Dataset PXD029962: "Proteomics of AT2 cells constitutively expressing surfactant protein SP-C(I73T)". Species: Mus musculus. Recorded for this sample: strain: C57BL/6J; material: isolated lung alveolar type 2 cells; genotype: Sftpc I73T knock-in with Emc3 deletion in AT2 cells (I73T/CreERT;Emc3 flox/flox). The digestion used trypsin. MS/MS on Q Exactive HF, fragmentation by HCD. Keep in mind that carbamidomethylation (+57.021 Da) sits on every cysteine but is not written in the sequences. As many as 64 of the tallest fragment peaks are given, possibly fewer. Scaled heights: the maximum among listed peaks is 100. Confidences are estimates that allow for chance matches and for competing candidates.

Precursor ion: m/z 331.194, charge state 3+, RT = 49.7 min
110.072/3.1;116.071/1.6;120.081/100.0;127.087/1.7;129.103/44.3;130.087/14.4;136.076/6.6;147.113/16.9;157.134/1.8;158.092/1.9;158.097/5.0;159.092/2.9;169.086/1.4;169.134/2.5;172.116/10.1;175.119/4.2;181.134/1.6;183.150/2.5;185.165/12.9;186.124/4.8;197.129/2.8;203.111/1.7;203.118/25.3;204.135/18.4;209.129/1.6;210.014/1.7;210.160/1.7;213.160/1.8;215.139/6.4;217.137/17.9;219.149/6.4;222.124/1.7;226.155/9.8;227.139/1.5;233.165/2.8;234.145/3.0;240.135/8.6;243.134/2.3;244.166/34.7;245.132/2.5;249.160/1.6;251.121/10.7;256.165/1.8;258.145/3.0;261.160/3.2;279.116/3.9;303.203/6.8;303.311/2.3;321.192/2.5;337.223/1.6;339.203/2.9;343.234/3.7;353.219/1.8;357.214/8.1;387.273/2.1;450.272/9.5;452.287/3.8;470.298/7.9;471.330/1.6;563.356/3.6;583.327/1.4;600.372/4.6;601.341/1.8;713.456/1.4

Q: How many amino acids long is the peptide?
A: Peptide length = 8 residues.

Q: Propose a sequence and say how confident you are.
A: FMLEKVPK 99%

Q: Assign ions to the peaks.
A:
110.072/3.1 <n/a>;116.071/1.6 <n/a>;120.081/100.0 <Imm-F>;127.087/1.7 <n/a>;129.103/44.3 <y(1)-H2O>;130.087/14.4 <y(1)-NH3>;136.076/6.6 <n/a>;147.113/16.9 <y(1)>;157.134/1.8 <n/a>;158.092/1.9 <n/a>;158.097/5.0 <n/a>;159.092/2.9 <n/a>;169.086/1.4 <n/a>;169.134/2.5 <n/a>;172.116/10.1 <n/a>;175.119/4.2 <n/a>;181.134/1.6 <n/a>;183.150/2.5 <n/a>;185.165/12.9 <n/a>;186.124/4.8 <n/a>;197.129/2.8 <n/a>;203.111/1.7 <n/a>;203.118/25.3 <n/a>;204.135/18.4 <n/a>;209.129/1.6 <n/a>;210.014/1.7 <n/a>;210.160/1.7 <n/a>;213.160/1.8 <n/a>;215.139/6.4 <n/a>;217.137/17.9 <n/a>;219.149/6.4 <n/a>;222.124/1.7 <n/a>;226.155/9.8 <y(2)-H2O>;227.139/1.5 <y(2)-NH3>;233.165/2.8 <n/a>;234.145/3.0 <n/a>;240.135/8.6 <n/a>;243.134/2.3 <n/a>;244.166/34.7 <y(2)>;245.132/2.5 <n/a>;249.160/1.6 <n/a>;251.121/10.7 <a(2)>;256.165/1.8 <n/a>;258.145/3.0 <n/a>;261.160/3.2 <n/a>;279.116/3.9 <b(2)>;303.203/6.8 <n/a>;303.311/2.3 <n/a>;321.192/2.5 <n/a>;337.223/1.6 <n/a>;339.203/2.9 <EKV-H2O internal>;343.234/3.7 <y(3)>;353.219/1.8 <n/a>;357.214/8.1 <EKV internal>;387.273/2.1 <n/a>;450.272/9.5 <n/a>;452.287/3.8 <n/a>;470.298/7.9 <LEKV internal>;471.330/1.6 <y(4)>;563.356/3.6 <n/a>;583.327/1.4 <n/a>;600.372/4.6 <y(5)>;601.341/1.8 <n/a>;713.456/1.4 <y(6)>

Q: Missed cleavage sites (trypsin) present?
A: 1 found, after K5.

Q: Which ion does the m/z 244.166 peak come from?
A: The signal at m/z 244.166 is annotated y(2): the last 2 residues (PK), charge 1+.